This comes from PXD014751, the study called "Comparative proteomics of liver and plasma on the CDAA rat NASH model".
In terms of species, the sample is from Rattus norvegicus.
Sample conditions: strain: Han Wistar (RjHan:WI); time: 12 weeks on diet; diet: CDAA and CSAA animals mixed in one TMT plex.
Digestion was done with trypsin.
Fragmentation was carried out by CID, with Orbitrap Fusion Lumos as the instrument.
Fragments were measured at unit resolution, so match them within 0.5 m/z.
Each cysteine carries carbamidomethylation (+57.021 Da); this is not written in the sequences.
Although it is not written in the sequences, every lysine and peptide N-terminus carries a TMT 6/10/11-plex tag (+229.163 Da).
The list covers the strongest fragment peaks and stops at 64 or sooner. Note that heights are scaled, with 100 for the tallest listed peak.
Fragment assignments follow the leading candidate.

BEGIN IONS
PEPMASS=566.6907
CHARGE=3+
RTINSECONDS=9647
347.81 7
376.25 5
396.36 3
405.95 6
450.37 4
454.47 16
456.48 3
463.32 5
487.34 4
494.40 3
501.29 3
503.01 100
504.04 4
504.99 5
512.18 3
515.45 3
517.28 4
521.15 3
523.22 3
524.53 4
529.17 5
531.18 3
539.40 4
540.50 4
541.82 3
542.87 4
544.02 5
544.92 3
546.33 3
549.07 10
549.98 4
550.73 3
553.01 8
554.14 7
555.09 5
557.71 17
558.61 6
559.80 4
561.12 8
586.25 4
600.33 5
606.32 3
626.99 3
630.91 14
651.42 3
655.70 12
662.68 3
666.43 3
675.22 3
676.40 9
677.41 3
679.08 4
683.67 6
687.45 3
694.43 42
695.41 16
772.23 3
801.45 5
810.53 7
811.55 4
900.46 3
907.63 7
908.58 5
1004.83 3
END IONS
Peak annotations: y_9 2+ 454.47; b_2 456.48; y_5 487.34; y_10 2+ 503.01; prec-H2O 3+ 561.12; y_6 600.33; b_4-H2O 676.40; b_4-H2O iso1 677.41; b_4 694.43; b_4 iso1 695.41; y_8 810.53; y_8 iso1 811.55; y_9 907.63; y_9 iso1 908.58
Leading candidate: LLTHPPPIIGGVVR
Est. probability: 0.99
Elemental formula: C77[13C]4H137N20[15N]O18 | Precursor error: -3.1 ppm | Matched intensity: 50% | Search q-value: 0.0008 | Order taken from the database: L1-L2, T3-H4, P7-I8, G10-R14